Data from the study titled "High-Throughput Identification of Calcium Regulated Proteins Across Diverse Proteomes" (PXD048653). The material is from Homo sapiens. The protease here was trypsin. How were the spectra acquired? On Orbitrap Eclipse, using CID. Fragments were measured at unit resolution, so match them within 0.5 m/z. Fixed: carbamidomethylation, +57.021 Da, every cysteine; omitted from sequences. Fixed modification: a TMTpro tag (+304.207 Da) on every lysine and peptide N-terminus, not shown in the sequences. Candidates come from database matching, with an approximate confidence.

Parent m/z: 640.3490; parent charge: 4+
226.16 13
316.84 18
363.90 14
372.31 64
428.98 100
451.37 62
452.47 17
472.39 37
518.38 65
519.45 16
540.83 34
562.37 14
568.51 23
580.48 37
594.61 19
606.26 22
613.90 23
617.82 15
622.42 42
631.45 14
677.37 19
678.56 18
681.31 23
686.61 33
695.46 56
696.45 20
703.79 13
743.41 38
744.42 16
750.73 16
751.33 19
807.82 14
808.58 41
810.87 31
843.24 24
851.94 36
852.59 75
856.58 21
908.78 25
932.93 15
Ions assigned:
451.37: y1+
580.48: y2+
695.46: y3+
686.61: y6++
751.33: y7++
808.58: y8++
851.94: y9++
568.51: y9+++
908.78: y10++
606.26: y10+++
681.31: y12+++
518.38: b2+
743.41: b4+
856.58: b5+
594.61: b8++
810.87: b9++
932.93: b11++
562.37: y2-H2O+
452.47: y1+ 13C
519.45: b2+ 13C
696.45: y3+ 13C
744.42: b4+ 13C
Potential peptides:
1) VNPQISDEKDEDEK (confidence 99%)
Chemical formula: C91[13C]21H183N21[15N]6O39; Calculated monoisotopic mass: 2557.3693 Da; Precursor mass error: -0.9 ppm; Explained intensity: 54%; Cleavages seen: 10 of 13; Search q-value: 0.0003; Protein match: DNA (cytosine-5)-methyltransferase 1 (DNMT1, P26358); Residues: 307-320; Residues the ladder does not order: V1-N2, P3-Q4, D10-E11